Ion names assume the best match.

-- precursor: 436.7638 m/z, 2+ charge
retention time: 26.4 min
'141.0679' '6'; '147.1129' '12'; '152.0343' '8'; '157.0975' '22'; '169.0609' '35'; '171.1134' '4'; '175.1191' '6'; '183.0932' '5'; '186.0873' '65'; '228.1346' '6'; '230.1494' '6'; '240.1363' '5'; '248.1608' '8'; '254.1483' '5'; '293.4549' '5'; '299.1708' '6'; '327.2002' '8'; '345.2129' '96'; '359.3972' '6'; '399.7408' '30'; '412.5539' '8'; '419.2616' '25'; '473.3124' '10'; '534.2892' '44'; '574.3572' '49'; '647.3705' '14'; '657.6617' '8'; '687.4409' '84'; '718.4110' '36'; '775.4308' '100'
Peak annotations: 147.1129 is y1 +K, 248.1608 is y2 +T, 345.2129 is y3 +P, 473.3124 is y4 +K, 574.3572 is y5 +T, 687.4409 is y6 +L, 186.0873 is b2 +GQ, 299.1708 is b3 +L, 230.1494 is y2-H2O, 327.2002 is y3-H2O, 399.7408 is y7-NH3^2, 169.0609 is b2-NH3
Best hit: GQLTKPTK
Posterior probability: 99%
Also possible: -
PTMs: none
Explained intensity: 57%
Backbone bonds with an ion: 6 of 7
Residues whose order the peaks leave open: G1-Q2

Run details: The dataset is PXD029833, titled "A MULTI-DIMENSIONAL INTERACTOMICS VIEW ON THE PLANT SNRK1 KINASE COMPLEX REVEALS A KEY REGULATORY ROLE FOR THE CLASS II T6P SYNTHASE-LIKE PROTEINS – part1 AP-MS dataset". This sample is of Arabidopsis thaliana origin. Proteolytic enzyme: trypsin.